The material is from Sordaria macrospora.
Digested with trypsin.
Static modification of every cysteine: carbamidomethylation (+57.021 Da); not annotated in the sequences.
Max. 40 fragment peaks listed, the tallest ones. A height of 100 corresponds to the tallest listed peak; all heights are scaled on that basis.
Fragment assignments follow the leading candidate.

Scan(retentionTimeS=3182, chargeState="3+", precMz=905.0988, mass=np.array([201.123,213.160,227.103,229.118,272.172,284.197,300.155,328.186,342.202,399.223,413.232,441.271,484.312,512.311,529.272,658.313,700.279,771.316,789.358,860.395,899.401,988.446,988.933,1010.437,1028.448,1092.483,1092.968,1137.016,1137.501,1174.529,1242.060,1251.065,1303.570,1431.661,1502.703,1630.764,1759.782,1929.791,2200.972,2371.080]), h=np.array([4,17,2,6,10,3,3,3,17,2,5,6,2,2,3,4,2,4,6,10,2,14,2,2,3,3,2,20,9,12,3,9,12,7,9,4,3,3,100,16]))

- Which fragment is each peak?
  1137.02 → y19 2+
342.20 → b3
213.16 → b2
988.45 → y8
1303.57 → y10
1174.53 → y9
272.17 → y2
860.40 → y7
1251.07 → y21 2+
1502.70 → y12
1431.66 → y11
789.36 → y6
229.12 → int(VE)
441.27 → b4
1630.76 → y13
201.12 → int(VE-CO)
658.31 → y5
300.16 → int(EVA)
328.19 → int(VEV)
1092.48 → y18-H2O 2+
529.27 → y4
1242.06 → y21-H2O 2+
512.31 → b5
399.22 → int(VEVA)
227.10 → int(PE)
700.28 → int(PESEEQ)
484.31 → a5
1092.97 → y18-NH3 2+

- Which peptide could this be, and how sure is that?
    LVEVAPESEEQAKEWQAMEQEPR	99%